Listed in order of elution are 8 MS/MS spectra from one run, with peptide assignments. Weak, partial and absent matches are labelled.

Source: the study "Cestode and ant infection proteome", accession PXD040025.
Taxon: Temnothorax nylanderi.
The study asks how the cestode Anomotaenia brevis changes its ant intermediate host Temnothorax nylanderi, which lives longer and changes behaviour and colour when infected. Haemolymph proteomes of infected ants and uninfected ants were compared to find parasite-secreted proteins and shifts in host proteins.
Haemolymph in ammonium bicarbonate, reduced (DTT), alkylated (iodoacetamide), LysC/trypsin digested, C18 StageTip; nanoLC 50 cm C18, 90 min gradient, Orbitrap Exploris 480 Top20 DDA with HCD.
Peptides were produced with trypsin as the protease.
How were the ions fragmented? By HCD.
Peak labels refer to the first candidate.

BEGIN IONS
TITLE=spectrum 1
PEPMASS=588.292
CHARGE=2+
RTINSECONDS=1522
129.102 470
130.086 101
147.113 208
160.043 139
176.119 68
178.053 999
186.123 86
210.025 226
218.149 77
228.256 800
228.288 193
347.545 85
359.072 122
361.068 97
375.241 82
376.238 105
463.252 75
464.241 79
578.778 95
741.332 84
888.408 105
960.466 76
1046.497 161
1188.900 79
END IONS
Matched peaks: 147.113 y(1) +K; 218.149 y(2) +A; 463.252 y(5) +GTS; 741.332 y(7) +YD; 888.408 y(8) +F; 1046.497 y(10) +GT; 186.123 b(2) +KG; 129.102 y(1)-H2O; 130.086 y(1)-NH3; 578.778 parent-H2O²⁺
Peptide: KGTFYDGTSAK via the M+1 peak
Confidence: 99%

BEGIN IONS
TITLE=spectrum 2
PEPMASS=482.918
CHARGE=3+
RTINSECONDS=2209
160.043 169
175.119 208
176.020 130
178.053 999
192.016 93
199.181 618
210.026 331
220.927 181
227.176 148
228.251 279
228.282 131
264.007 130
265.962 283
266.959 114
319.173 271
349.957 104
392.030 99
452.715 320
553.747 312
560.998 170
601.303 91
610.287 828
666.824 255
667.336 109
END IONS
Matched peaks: 175.119 y(1) +R; 319.173 y(3) +SG; 452.715 y(8)²⁺; 553.747 y(10)²⁺ +SD; 610.287 y(11)²⁺ +I; 666.824 y(12)²⁺ +I; 227.176 b(2) +LI; 199.181 a(2)
Peptide: LIISDANREDSGR via the M+1 peak
Confidence: 99%

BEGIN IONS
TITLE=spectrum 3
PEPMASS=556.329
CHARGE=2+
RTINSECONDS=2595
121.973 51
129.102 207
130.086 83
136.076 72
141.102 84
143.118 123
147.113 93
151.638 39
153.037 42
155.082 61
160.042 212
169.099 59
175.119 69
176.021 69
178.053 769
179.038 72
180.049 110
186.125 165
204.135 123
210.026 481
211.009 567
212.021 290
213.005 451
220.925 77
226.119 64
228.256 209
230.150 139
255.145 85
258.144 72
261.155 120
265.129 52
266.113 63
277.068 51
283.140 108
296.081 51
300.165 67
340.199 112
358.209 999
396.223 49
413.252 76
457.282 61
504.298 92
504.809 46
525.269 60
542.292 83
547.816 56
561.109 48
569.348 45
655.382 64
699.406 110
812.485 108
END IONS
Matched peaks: 147.113 y(1) +K; 204.135 y(2) +G; 261.155 y(3) +G; 358.209 y(4) +P; 457.282 y(5) +V; 699.406 y(7) +EL; 812.485 y(8) +L; 300.165 b(2) +(cam)-NK; 413.252 b(3) +L; 542.292 b(4) +E; 655.382 b(5) +L; 129.102 y(1)-H2O; 130.086 y(1)-NH3; 186.125 y(2)-H2O; 340.199 y(4)-H2O; 283.140 b(2)-NH3; 396.223 b(3)-NH3; 525.269 b(4)-NH3; 547.816 parent-NH3²⁺
Peptide: (cam)-NKLELVPGGK
Confidence: 70%
Also possible: another sequence or form (prob. 30%)

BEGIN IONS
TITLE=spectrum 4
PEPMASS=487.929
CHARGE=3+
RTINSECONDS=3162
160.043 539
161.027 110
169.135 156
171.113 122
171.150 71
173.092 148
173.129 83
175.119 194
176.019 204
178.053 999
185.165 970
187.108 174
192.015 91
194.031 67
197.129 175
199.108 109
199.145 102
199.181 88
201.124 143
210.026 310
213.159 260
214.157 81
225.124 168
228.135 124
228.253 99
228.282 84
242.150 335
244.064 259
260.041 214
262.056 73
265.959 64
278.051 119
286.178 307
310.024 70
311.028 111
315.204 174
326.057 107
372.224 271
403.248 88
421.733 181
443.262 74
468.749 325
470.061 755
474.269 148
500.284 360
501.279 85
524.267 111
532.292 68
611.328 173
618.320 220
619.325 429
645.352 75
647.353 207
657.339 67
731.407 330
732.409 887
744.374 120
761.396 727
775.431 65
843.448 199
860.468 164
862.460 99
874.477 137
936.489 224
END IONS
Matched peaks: 175.119 y(1) +R; 474.269 y(4) +GIE; 611.328 y(5) +H; 936.489 y(8) +PEV; 468.749 y(8)²⁺; 199.108 b(2) +TP; 524.267 y(9)-H2O²⁺; 171.113 a(2)
Peptide: TPVVEPEVHGIER
Confidence: 70%
Also possible: another sequence or form (prob. 30%)

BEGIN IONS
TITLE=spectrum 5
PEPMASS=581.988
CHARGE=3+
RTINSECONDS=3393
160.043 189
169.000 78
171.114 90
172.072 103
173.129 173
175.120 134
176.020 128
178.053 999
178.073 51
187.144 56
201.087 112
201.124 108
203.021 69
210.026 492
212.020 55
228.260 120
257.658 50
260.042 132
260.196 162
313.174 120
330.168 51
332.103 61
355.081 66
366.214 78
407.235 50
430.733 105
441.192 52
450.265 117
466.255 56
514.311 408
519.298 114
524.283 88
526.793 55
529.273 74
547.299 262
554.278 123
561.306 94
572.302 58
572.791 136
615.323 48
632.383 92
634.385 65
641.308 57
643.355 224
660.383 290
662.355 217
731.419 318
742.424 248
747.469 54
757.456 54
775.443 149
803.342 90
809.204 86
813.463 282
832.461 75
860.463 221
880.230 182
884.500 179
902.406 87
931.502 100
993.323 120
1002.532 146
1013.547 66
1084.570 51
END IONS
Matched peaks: 175.120 y(1) +R; 514.311 y(4) +PNK; 257.658 y(4)²⁺; 643.355 y(5) +E; 742.424 y(6) +V; 813.463 y(7) +A; 407.235 y(7)²⁺; 884.500 y(8) +A; 1013.547 y(9) +E; 1084.570 y(10) +A; 547.299 b(4); 660.383 b(5) +I; 731.419 b(6) +A; 366.214 b(6)²⁺; 860.463 b(7) +E; 430.733 b(7)²⁺; 931.502 b(8) +A; 466.255 b(8)²⁺; 1002.532 b(9) +A; 313.174 y(5)-H2O²⁺
Peptide: (cam)-RVSFIAEAAVEPNKR
Confidence: 55%
Also possible: another sequence or form (prob. 45%)

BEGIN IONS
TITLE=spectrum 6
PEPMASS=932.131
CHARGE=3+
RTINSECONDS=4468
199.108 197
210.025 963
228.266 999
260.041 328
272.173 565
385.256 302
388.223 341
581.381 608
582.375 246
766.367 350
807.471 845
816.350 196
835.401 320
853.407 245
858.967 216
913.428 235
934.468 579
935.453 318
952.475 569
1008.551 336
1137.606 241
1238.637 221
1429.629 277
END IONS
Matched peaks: 272.173 y(2) +PR; 385.256 y(3) +I; 581.381 y(5) +PV; 807.471 y(7) +PE; 1008.551 y(9) +SN; 1137.606 y(10) +E; 1238.637 y(11) +T; 766.367 b(7); 853.407 b(8) +S; 952.475 b(9) +V; 835.401 b(8)-H2O; 934.468 b(9)-H2O; 199.108 internal-PT
Peptide: LATHDIDSVPTQYNTESNPEPVIPR via the M+1 peak
Confidence: 90%

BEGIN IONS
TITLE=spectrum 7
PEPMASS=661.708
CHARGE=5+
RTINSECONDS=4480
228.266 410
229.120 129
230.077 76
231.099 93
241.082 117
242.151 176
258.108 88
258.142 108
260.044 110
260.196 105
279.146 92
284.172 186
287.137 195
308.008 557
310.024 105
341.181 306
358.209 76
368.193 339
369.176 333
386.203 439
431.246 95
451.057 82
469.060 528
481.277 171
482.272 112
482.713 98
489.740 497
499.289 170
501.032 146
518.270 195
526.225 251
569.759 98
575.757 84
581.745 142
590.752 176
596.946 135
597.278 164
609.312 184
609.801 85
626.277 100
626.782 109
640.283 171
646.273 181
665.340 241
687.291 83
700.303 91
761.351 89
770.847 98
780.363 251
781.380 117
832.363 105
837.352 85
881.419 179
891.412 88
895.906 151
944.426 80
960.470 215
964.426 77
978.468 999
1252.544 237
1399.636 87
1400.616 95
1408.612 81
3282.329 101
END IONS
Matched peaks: 284.172 y(2) +HK; 431.246 y(3) +F; 518.270 y(4) +S; 665.340 y(5) +F; 780.363 y(6) +D; 881.419 y(7) +T; 978.468 y(8) +P; 489.740 y(8)²⁺; 569.759 y(9)²⁺ +C(cam); 1252.544 y(11) +GG; 626.782 y(11)²⁺; 1399.636 y(12) +F; 700.303 y(12)²⁺; 287.137 b(3) +QSA; 386.203 b(4) +V; 499.289 b(5) +I; 960.470 y(8)-H2O; 368.193 b(4)-H2O; 369.176 b(4)-NH3; 481.277 b(5)-H2O; 358.209 a(4); 229.120 internal-EV; 242.151 internal-IQ; 258.108 internal-QE
Peptide: QSAVIQESGSTTHHEVDVFGGC(cam)PTDFSFHK
Confidence: 90%

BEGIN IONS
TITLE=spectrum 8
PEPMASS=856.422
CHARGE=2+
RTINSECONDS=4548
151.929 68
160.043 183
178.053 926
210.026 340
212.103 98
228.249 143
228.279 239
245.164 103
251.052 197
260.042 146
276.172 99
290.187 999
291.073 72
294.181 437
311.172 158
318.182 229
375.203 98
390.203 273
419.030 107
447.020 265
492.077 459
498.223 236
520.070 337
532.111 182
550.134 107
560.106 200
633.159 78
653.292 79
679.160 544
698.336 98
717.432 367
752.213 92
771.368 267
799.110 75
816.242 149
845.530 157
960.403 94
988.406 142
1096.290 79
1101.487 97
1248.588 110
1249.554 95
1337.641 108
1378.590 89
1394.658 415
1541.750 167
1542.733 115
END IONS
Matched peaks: 294.181 y(2) +FK; 717.432 y(6); 845.530 y(7) +K; 1337.641 y(11); 1394.658 y(12) +G; 1541.750 y(13) +F; 771.368 y(13)²⁺; 318.182 b(2) +(cam)-LF; 375.203 b(3) +G; 653.292 b(11)²⁺; 276.172 y(2)-H2O; 290.187 a(2); 311.172 internal-PNV
Peptide: (cam)-LFGGC(cam)C(cam)DKPNVLFK
Confidence: 85%
Also possible: another sequence or form (prob. 15%)